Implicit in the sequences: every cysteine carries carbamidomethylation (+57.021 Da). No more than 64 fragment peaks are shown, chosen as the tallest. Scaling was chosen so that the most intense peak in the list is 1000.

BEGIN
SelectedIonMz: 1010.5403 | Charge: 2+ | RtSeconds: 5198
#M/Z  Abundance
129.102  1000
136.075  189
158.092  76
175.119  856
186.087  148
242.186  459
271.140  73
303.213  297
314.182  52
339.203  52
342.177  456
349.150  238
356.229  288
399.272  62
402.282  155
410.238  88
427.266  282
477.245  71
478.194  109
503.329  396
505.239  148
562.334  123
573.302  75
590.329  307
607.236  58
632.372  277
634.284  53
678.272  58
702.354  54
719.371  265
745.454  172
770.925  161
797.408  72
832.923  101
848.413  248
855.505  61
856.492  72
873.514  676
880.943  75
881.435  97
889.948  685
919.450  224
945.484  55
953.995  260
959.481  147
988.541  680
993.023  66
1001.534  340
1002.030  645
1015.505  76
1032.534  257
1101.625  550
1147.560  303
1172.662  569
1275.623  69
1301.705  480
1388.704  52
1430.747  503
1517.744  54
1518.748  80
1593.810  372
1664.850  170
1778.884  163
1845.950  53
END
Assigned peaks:
175.12	y1 +R
303.21	y2 +K
402.28	y3 +V
503.33	y4 +T
632.37	y5 +E
745.45	y6 +L
873.51	y7 +Q
988.54	y8 +D
1101.63	y9 +L
1172.66	y10 +A
1301.71	y11 +E
1430.75	y12 +E
1593.81	y13 +Y
797.41	y13^2
1664.85	y14 +A
832.92	y14^2
1778.88	y15 +N
889.95	y15^2
954.00	y16^2 +K
242.19	b2 +LK
356.23	b3 +N
427.27	b4 +A
590.33	b5 +Y
719.37	b6 +E
848.41	b7 +E
919.45	b8 +A
1032.53	b9 +L
1147.56	b10 +D
1275.62	b11 +Q
1388.70	b12 +L
1517.74	b13 +E
1845.95	b16 +TVK
158.09	y1-NH3
855.51	y7-H2O
856.49	y7-NH3
880.94	y15-H2O^2
881.44	y15-NH3^2
945.48	y16-NH3^2
339.20	b3-NH3
410.24	b4-NH3
573.30	b5-NH3
1015.51	b9-NH3
399.27	a4
562.33	a5
1001.53	precursor-H2O^2
1002.03	precursor-NH3^2
186.09	int(NA)
314.18	int(KNA)
349.15	int(NAY)
477.25	int(KNAY)
478.19	int(NAYE)
136.08	imm(Y)
1518.75	b13+i
Peptide call: LKNAYEEALDQLETVKR (99%)
Precursor error: +1.2 ppm

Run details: organism=Homo sapiens. The protein sample was treated with trypsin for digestion. Fragmentation used: HCD.